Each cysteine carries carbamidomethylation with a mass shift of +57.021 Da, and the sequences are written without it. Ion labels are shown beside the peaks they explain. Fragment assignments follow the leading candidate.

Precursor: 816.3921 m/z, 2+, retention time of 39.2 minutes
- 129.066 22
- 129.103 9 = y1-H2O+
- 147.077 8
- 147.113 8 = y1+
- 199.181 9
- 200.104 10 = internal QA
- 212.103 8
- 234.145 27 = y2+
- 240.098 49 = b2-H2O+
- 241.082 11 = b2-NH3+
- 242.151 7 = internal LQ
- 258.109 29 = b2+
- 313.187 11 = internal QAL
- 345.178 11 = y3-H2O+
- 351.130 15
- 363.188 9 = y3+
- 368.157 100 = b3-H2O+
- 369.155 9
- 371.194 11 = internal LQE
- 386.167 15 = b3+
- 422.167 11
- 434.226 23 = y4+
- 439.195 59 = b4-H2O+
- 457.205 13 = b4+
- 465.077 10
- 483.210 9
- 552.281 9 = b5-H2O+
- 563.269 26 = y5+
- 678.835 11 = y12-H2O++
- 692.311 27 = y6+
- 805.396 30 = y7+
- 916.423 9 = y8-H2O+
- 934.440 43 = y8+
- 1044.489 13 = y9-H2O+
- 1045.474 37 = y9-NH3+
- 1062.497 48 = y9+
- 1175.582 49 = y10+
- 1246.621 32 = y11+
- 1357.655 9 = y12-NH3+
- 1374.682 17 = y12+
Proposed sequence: EQQALQELEEAESK, probability 0.99
PTMs: none
Molecular formula: C67H110N18O29
Theoretical neutral mass: 1630.7686 Da
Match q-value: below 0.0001
Source protein: Mitochondrial import inner membrane translocase subunit TIM50 (TIM50, Q4I099)
Residues: 126-139
Measured neutral mass: 1630.770 Da

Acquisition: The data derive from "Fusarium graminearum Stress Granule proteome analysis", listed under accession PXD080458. Organism of origin: Fusarium graminearum. Conditions of this sample: extract: stress granule-enriched fraction. The protease used was trypsin. MS used: Q Exactive.